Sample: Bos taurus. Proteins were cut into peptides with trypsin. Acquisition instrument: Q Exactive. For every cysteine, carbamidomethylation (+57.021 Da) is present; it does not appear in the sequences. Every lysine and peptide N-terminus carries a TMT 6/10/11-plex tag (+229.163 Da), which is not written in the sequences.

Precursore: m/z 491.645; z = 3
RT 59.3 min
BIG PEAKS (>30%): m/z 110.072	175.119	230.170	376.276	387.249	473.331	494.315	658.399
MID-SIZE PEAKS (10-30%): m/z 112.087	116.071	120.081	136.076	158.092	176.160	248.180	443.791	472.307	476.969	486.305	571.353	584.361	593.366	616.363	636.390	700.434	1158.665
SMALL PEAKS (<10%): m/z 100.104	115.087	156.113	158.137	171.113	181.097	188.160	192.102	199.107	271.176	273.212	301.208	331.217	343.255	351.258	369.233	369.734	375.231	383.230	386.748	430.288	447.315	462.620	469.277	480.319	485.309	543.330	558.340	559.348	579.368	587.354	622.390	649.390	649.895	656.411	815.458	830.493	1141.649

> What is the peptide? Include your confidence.
AKDITPTLR (0.99)

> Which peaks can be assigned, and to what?
112.087 (Imm-R-NH3), 158.092 (y_1-NH3), 175.119 (y_1), 230.170 (intact tag), 271.176 (y_2-NH3), 273.212 (a_1), 301.208 (b_1), 387.249 (b_3 2+), 443.791 (b_4 2+), 469.277 (y_4-NH3), 485.309 (b_5-H2O 2+), 486.305 (y_4), 494.315 (b_5 2+), 584.361 (b_7-H2O 2+), 587.354 (y_5), 593.366 (b_7 2+), 700.434 (y_6), 815.458 (y_7)